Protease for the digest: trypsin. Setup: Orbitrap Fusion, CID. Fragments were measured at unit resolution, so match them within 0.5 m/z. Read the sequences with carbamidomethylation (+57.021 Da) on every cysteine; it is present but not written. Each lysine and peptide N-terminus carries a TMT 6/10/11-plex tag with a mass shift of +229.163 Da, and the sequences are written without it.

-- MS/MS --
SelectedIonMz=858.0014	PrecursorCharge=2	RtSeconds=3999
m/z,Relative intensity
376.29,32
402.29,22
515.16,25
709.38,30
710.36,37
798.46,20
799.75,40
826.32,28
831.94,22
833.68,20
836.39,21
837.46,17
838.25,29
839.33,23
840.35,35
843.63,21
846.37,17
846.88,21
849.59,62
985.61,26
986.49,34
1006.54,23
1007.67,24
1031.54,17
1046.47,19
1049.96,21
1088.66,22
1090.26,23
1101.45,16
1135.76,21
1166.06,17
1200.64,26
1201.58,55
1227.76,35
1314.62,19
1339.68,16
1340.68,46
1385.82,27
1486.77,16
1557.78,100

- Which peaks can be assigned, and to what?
  376.29 y1+
709.38 y4+
838.25 y5+
985.61 y6+
1200.64 y8+
402.29 b2+
515.16 b3+
1006.54 b7+
1339.68 b10+
1046.47 b8-NH3+

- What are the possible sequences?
  1. TAISQFEGYIK - 99%

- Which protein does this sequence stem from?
  Lon protease (lon, P0A9M0), residues 133 to 143.

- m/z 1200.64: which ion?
  The annotation at m/z 1200.64 is y8+, which stands for the last 8 residues (SQFEGYIK), charge 1+.